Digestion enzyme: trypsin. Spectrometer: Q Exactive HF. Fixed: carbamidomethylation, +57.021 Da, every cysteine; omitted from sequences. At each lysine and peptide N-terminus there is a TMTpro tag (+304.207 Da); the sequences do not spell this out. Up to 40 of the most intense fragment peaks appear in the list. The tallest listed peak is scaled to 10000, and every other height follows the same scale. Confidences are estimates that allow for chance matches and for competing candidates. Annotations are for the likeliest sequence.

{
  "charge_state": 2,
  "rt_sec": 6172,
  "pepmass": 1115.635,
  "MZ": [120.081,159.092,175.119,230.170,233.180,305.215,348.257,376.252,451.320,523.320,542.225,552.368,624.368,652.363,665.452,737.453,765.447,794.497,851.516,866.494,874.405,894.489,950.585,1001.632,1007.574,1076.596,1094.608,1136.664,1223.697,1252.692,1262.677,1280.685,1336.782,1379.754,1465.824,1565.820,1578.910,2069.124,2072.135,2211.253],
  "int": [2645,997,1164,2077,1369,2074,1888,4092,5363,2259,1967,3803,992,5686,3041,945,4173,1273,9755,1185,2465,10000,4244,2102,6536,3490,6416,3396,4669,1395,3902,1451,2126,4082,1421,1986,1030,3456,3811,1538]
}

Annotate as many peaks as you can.
- y1, 451.320
- y2, 552.368
- y3, 665.452
- y4, 794.497
- y5, 851.516
- y6, 950.585
- y7, 1136.664
- y8, 1223.697
- y9, 1336.782
- y10, 1465.824
- y11, 1578.910
- b1, 376.252
- b2, 523.320
- b3, 652.363
- b4, 765.447
- b5, 894.489
- b6, 1007.574
- b7, 1094.608
- b8, 1280.685
- b9, 1379.754
- b11, 1565.820
- b7-H2O, 1076.596
- b8-H2O, 1262.677
- a1, 348.257
- a3, 624.368
- a4, 737.453
- a5, 866.494
- a8, 1252.692
- immonium F, 120.081
- immonium W, 159.092
- tag ion, 305.215

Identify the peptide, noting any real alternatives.
AFELELSWVGELTK - confident, 99%